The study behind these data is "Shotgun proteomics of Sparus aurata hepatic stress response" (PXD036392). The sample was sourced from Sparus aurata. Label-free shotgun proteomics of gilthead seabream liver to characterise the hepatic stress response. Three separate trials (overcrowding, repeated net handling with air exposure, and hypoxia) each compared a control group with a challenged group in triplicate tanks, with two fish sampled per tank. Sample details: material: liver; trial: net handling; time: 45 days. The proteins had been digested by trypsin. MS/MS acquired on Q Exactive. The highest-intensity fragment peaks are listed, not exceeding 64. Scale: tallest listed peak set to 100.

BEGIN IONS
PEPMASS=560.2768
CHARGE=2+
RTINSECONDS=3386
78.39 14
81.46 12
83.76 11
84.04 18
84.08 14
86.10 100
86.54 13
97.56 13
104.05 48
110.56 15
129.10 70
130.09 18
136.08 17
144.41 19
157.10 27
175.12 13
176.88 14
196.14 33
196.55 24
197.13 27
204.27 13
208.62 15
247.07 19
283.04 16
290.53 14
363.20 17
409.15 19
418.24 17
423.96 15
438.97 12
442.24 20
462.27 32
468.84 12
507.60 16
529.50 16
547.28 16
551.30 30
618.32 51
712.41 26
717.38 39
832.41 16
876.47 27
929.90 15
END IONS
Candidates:
1. GVMDVAESGVR | firm
Mods: none; Error: +0.0 ppm; Intensity explained: 32%; Cleavages seen: 7 of 10; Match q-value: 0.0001; Taxon: Sparus aurata; Measured neutral mass: 1118.539 Da; Stretches of unproven order: G1-V2, S8-V10
Matched peaks: 84.04: imm(E-H2O); 104.05: imm(M); 129.10: a(2); 157.10: b(2); 175.12: y(1); 418.24: y(4); 547.28: y(5); 618.32: y(6); 717.38: y(7); 832.41: y(8)